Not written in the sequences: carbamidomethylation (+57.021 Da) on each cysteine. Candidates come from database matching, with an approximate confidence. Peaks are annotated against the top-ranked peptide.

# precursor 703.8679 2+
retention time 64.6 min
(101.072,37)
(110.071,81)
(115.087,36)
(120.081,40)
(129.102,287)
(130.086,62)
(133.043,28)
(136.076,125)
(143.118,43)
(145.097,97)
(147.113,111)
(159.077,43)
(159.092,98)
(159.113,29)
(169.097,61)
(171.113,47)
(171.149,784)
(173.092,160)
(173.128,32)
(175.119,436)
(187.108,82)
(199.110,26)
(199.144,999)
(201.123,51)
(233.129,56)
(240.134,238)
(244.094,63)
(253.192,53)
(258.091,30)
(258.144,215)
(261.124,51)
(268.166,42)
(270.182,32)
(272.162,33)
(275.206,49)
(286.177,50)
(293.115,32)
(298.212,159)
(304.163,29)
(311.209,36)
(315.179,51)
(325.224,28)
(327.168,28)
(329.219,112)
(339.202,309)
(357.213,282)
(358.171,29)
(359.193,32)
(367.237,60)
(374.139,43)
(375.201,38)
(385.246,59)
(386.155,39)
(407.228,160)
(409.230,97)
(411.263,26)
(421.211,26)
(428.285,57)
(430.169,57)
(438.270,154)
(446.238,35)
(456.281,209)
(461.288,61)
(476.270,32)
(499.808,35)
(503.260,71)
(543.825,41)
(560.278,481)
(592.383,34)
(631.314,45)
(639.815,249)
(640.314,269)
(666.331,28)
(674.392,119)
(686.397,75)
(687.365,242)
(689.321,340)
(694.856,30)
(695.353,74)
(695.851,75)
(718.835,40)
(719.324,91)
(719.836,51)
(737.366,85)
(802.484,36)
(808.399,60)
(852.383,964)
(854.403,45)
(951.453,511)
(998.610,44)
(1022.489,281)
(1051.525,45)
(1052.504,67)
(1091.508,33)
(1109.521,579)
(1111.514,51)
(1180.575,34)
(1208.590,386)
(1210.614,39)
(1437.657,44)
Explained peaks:
175.119	y1 +R
304.163	y2 +E
375.201	y3 +A
446.238	y4 +A
503.260	y5 +G
560.278	y6 +G
689.321	y7 +E
852.383	y8 +Y
951.453	y9 +V
1022.489	y10 +A
1109.521	y11 +S
1208.590	y12 +V
199.144	b2 +VV
298.212	b3 +V
385.246	b4 +S
456.281	b5 +A
358.171	y3-NH3
1091.508	y11-H2O
367.237	b4-H2O
438.270	b5-H2O
171.149	a2
428.285	a5
694.856	precursor-H2O²⁺
695.353	precursor-NH3²⁺
143.118	internal AV-CO
159.077	internal SA
159.113	internal VS-CO
169.097	internal VS-H2O
171.113	internal AV
187.108	internal VS
240.134	internal VSA-H2O
244.094	internal EGG
258.144	internal VSA
268.166	internal VVS-H2O
286.177	internal VVS
293.115	internal YE
357.213	internal VVSA
421.211	internal SAVY
136.076	Imm-Y
695.851	precursor-NH3²⁺ isotope
Suggested sequence: VVVSAVYEGGAAER
Confidence in the match: 0.99
Mods: none
Elemental formula: C61H99N17O21
Theoretical neutral mass: 1405.7201 Da
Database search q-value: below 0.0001
Protein: Harmonin (Ush1c, Q9ES64)
Precursor neutral mass: 1405.721 Da

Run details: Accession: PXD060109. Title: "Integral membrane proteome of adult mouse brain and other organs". Taxon: Mus musculus. Proteins were cut into peptides with trypsin.